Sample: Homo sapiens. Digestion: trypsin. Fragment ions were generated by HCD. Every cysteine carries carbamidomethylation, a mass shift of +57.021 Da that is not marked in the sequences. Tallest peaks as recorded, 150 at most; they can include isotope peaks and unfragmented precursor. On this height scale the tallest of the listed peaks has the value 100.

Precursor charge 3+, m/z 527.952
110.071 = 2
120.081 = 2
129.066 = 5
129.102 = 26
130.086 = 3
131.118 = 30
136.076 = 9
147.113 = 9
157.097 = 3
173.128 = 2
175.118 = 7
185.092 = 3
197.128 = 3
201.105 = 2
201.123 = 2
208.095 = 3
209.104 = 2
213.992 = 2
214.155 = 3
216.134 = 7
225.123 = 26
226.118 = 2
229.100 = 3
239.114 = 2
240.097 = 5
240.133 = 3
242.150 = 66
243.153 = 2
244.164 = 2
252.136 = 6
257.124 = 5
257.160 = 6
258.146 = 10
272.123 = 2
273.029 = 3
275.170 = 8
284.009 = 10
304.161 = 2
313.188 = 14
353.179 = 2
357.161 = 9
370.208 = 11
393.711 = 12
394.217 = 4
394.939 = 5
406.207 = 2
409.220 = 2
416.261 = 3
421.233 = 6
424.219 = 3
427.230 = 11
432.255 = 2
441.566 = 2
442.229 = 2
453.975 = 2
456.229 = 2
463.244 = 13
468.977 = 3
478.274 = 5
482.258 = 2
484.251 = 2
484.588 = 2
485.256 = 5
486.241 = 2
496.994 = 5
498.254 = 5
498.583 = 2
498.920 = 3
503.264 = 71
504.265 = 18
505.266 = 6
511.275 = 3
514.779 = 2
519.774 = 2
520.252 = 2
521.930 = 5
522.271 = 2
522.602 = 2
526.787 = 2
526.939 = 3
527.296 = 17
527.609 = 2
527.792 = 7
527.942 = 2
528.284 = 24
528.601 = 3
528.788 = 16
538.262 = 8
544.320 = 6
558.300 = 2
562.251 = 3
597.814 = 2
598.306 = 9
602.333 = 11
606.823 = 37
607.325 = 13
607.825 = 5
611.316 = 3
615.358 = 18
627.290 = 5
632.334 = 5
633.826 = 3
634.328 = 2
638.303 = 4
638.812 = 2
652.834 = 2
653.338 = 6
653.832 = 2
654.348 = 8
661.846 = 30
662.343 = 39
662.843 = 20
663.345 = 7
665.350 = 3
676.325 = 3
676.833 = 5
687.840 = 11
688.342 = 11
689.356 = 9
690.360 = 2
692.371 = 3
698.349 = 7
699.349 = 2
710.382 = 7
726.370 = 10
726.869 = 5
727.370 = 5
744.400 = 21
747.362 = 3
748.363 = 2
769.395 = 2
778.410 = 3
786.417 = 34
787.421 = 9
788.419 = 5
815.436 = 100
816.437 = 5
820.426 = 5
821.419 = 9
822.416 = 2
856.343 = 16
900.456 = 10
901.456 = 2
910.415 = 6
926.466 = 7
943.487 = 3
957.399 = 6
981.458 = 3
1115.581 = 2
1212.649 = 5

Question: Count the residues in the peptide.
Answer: The peptide has 14 residues.

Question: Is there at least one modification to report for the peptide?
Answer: No modification to report.

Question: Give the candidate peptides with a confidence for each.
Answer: IQQPSKNPSVPMQK (high, 99%)

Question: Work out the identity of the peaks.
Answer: y1-H2O at 129.102 | y1-NH3 at 130.086 | y1 at 147.113 | PS-CO internal at 157.097 | PS internal at 185.092 | VP internal at 197.128 | PM-CO internal at 201.105 | a2 at 214.155 | SK internal at 216.134 | b2-NH3 at 225.123 | QP internal at 226.118 | PM internal at 229.100 | b2 at 242.150 | b2 13C at 243.153 | y4²⁺ at 252.136 | QQ internal at 257.124 | y2-H2O at 257.160 | y2-NH3 at 258.146 | y2 at 275.170 | PSK internal at 313.188 | b3-NH3 at 353.179 | PMQ internal at 357.161 | b3 at 370.208 | y7²⁺ at 393.711 | y7²⁺ 13C at 394.217 | y3 at 406.207 | PSKN internal at 427.230 | VPMQ internal at 456.229 | y4-H2O at 485.256 | y4-NH3 at 486.241 | y4 at 503.264 | y4 13C at 504.265 | y4 13C2 at 505.266 | y9²⁺ at 514.779 | y10²⁺ at 558.300 | y11-H2O²⁺ at 597.814 | y11-NH3²⁺ at 598.306 | y5 at 602.333 | y11²⁺ at 606.823 | y11²⁺ 13C at 607.325 | y11²⁺ 13C2 at 607.825 | PSKNPS internal at 611.316 | b12²⁺ at 654.348 | y12-H2O²⁺ at 661.846 | y12-NH3²⁺ at 662.343 | y12-NH3²⁺ 13C at 662.843 | y12-NH3²⁺ 13C2 at 663.345 | y6 at 689.356 | y6 13C at 690.360 | y13-NH3²⁺ at 726.370 | y13-NH3²⁺ 13C at 726.869 | y13-NH3²⁺ 13C2 at 727.370 | y7-NH3 at 769.395 | y7 at 786.417 | y7 13C at 787.421 | y7 13C2 at 788.419 | y8 at 900.456 | y8 13C at 901.456 | y10 at 1115.581 | y11 at 1212.649